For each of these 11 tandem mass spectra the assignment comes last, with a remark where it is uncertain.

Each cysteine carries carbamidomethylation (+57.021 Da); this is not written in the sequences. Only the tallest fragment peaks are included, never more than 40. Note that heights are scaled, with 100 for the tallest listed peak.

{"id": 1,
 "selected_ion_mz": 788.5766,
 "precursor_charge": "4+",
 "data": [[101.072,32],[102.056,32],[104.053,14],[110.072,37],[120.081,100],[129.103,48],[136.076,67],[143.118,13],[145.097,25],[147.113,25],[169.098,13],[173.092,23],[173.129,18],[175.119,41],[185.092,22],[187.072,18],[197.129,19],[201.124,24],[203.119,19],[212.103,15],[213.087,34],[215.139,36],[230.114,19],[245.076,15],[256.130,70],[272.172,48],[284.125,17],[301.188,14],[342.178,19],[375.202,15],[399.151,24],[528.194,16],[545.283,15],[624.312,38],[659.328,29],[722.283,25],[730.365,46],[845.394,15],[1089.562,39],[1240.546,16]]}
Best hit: not identified

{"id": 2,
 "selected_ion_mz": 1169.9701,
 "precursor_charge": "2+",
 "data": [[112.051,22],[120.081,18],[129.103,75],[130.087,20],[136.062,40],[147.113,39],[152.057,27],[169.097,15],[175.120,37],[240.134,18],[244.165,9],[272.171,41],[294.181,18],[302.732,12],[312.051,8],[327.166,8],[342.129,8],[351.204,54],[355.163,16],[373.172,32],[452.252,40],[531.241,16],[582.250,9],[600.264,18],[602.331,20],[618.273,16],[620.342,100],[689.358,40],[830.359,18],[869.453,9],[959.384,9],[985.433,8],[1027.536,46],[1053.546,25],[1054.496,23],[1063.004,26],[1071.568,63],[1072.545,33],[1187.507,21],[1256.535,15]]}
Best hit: KEDGTSPDELDS[Phospho]PTS[Phospho]PATGFK [probable, 95%]
Formula: C92H145N23O44P2 | Monoisotopic mass: 2337.9291 Da
Peaks accounted for:
| m/z | ion |
|---|---|
| 120.081 | immonium F |
| 129.103 | y(1)-18 |
| 130.087 | y(1)-17 |
| 147.113 | y(1) |
| 169.097 | int. PA |
| 240.134 | b(2)-18 |
| 294.181 | y(2) |
| 327.166 | int. PATG |
| 342.129 | int. PDE |
| 351.204 | y(3) |
| 355.163 | b(3)-18 |
| 373.172 | b(3) |
| 452.252 | y(4) |
| 531.241 | b(5) |
| 600.264 | b(6)-18 |
| 602.331 | y(6)-18 |
| 618.273 | b(6) |
| 620.342 | y(6) |
| 689.358 | y(7)-98 |
| 830.359 | b(8) |
| 985.433 | y(9) |
| 1187.507 | b(11) |
| 1256.535 | b(12)-98 |

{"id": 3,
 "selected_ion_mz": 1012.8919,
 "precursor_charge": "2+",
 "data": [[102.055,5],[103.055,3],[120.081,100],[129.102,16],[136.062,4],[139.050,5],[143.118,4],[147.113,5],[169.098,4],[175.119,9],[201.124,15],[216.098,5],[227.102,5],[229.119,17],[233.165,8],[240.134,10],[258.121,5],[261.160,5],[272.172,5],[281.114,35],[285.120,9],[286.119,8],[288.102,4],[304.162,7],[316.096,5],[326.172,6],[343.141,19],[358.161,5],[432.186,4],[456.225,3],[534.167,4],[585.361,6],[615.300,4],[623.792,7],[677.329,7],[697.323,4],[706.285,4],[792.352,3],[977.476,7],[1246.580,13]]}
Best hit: S[Phospho]MSMDFPGDGKDLMEER [likely, 75%]; SMS[Phospho]MDFPGDGKDLMEER [unlikely, 20%]
The doubt is over which residue is modified.
Peaks accounted for (best match):
| m/z | ion |
|---|---|
| 102.055 | immonium E |
| 120.081 | immonium F |
| 175.119 | y(1) |
| 201.124 | int. DL-28 |
| 229.119 | int. DL |
| 288.102 | b(3)-98 |
| 304.162 | y(2) |
| 534.167 | b(5)-98 |
| 623.792 | y(11)^2+ |
| 677.329 | y(5) |
| 697.323 | y(12)^2+ |
| 792.352 | y(6) |
| 977.476 | y(8) |
| 1246.580 | y(11) |

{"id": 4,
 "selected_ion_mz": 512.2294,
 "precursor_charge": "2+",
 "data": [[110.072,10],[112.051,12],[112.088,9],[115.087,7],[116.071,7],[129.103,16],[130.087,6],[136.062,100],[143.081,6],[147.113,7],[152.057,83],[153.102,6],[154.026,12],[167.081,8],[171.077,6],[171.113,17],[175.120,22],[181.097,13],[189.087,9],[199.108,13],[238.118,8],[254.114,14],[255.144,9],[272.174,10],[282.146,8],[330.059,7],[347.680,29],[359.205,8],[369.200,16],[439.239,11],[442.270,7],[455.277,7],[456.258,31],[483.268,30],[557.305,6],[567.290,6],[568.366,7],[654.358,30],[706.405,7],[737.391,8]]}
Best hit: STT[Phospho]PTPSPR [confident, 98%]
Formula: C39H67N12O18P | Monoisotopic mass: 1022.4434 Da
Peaks accounted for:
| m/z | ion |
|---|---|
| 112.088 | immonium R-17 |
| 171.077 | b(2)-18 |
| 175.120 | y(1) |
| 189.087 | b(2) |
| 255.144 | y(2)-17 |
| 272.174 | y(2) |
| 282.146 | int. PSP |
| 359.205 | y(3) |
| 369.200 | y(7)-98^2+ |
| 456.258 | y(4) |
| 557.305 | y(5) |
| 654.358 | y(6) |
| 737.391 | y(7)-98 |

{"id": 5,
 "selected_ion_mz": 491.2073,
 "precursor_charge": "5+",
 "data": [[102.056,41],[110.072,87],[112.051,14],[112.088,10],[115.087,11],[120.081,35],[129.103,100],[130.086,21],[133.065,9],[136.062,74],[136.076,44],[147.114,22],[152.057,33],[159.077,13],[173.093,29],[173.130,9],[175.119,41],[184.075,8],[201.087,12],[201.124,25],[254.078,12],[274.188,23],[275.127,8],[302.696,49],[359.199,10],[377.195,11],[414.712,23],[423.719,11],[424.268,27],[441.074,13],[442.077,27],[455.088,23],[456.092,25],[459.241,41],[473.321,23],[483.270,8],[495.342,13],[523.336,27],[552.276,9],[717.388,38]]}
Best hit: unknown

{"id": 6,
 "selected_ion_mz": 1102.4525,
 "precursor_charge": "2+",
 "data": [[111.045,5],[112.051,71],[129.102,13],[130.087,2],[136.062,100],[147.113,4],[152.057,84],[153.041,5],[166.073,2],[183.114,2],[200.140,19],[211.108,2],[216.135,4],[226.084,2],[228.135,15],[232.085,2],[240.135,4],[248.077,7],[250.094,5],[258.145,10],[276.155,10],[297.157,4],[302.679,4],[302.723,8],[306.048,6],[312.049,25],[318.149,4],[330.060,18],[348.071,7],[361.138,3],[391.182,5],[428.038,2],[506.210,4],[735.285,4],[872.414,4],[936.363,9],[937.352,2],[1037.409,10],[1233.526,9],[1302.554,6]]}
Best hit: no confident match

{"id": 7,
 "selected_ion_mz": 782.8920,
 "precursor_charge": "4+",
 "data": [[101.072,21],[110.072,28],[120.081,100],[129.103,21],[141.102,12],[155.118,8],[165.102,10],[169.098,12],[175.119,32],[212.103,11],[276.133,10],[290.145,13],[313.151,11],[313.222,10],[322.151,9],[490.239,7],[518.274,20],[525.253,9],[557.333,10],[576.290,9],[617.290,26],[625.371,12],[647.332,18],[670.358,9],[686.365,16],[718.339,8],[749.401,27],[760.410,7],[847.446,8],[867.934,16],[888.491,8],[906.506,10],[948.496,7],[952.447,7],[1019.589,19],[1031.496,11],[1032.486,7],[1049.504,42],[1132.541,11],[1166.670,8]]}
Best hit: no peptide assigned

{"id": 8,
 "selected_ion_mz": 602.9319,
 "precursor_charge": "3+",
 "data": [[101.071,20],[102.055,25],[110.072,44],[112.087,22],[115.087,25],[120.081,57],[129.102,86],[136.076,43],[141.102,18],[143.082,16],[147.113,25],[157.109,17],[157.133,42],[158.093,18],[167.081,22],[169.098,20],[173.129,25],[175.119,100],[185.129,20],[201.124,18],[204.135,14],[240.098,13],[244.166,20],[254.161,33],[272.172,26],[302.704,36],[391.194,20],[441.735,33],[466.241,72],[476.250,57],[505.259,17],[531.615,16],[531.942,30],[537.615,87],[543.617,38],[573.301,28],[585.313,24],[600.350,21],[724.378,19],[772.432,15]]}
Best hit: no peptide assigned

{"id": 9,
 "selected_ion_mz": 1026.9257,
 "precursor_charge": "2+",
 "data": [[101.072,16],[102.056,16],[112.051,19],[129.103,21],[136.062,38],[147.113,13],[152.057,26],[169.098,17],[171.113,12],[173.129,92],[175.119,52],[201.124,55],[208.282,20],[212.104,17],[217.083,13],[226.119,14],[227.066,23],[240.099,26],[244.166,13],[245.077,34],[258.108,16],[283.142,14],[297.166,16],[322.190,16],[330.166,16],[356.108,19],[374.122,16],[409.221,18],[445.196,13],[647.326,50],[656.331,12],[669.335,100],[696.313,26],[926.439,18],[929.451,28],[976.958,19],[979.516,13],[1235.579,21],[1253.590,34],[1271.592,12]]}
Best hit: SIEDEQPTES[Phospho]STPYSFR [unlikely, 35%]; SIEDEQPTESST[Phospho]PYSFR [unlikely, 35%]; SIEDEQPTESS[Phospho]TPYSFR [unlikely, 25%]
The doubt is over which residue is modified.
Peaks accounted for (best match):
| m/z | ion |
|---|---|
| 101.072 | immonium Q |
| 102.056 | immonium E |
| 173.129 | a(2) |
| 175.119 | y(1) |
| 201.124 | b(2) |
| 217.083 | int. ED-28 |
| 226.119 | int. QP |
| 227.066 | int. ED-18 |
| 240.099 | int. EQ-18 |
| 245.077 | int. ED |
| 258.108 | int. EQ |
| 322.190 | y(2) |
| 330.166 | b(3) |
| 356.108 | int. EDE-18 |
| 374.122 | int. EDE |
| 409.221 | y(3) |
| 445.196 | b(4) |
| 669.335 | y(5) |
| 926.439 | y(8)-98 |
| 1253.590 | y(11)-98 |

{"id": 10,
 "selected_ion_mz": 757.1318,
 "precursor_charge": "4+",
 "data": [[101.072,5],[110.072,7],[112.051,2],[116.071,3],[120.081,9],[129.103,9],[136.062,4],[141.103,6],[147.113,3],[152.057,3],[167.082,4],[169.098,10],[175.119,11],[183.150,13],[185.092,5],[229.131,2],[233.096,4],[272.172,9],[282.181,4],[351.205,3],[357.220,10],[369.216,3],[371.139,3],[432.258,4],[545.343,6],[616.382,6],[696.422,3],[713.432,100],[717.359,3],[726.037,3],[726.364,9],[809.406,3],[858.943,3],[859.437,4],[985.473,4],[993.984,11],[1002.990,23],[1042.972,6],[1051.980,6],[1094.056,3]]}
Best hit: none found

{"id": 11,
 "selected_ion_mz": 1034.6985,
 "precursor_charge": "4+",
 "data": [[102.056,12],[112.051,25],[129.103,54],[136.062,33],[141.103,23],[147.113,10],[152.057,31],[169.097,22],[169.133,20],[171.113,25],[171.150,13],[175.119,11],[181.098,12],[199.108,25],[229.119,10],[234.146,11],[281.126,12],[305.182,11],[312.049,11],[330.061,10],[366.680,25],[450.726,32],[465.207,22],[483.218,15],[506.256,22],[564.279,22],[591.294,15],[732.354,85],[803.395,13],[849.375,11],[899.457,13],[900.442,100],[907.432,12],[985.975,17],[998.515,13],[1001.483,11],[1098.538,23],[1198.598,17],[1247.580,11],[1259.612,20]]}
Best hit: unassigned

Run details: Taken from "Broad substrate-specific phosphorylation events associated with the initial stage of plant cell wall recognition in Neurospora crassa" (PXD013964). The specimen is from Neurospora crassa. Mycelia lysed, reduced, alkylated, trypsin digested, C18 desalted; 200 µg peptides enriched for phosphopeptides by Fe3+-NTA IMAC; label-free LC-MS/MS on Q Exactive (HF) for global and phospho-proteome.